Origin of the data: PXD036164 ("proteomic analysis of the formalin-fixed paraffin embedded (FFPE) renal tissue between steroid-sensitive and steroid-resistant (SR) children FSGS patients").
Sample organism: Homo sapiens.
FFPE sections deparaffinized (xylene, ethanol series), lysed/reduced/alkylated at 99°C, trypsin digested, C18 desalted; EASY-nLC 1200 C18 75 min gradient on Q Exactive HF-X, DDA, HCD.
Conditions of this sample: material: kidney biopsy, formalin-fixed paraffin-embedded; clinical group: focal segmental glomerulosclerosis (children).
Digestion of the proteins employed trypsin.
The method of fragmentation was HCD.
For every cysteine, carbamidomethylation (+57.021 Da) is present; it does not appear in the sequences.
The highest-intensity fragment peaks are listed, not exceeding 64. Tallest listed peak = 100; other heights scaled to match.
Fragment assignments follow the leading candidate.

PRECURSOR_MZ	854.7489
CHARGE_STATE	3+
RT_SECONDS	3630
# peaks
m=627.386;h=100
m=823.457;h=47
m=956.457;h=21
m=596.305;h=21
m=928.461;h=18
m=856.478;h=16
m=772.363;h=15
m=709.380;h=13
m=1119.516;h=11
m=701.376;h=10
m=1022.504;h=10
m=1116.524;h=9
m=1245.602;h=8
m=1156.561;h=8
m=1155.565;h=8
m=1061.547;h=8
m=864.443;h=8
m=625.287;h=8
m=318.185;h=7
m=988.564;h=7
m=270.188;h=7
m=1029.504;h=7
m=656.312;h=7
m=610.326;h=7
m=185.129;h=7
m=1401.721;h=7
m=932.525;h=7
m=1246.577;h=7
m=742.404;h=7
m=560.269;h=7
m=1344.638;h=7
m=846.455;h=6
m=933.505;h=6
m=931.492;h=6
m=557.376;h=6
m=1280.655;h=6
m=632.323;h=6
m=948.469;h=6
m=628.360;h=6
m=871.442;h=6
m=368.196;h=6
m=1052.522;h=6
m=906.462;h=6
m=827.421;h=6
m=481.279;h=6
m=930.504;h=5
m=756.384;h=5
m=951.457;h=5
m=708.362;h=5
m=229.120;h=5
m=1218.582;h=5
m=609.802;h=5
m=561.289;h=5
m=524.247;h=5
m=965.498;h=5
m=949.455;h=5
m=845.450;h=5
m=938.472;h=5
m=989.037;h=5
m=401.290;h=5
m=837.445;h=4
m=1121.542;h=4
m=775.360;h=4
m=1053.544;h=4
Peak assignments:
524.247	y4
625.287	y5 +T
772.363	y6 +F
871.442	y7 +V
928.461	y8 +G
1029.504	y9 +T
1116.524	y10 +S
1245.602	y11 +E
1344.638	y12 +V
270.188	b2 +(+27.99)-IK
756.384	b7
827.421	b8 +A
956.457	b9 +E
1119.516	b10 +Y
560.269	b10(2+)
1218.582	b11 +V
609.802	b11(2+)
708.362	y6-CH4SO
1280.655	y12-CH4SO
Shortlist:
1) (+27.99)-IKWGDAGAEYVVESTGVFTTM(+15.99)EK (confidence 0.30)
2) IK(+27.99)WGDAGAEYVVESTGVFTTM(+15.99)EK (confidence 0.05)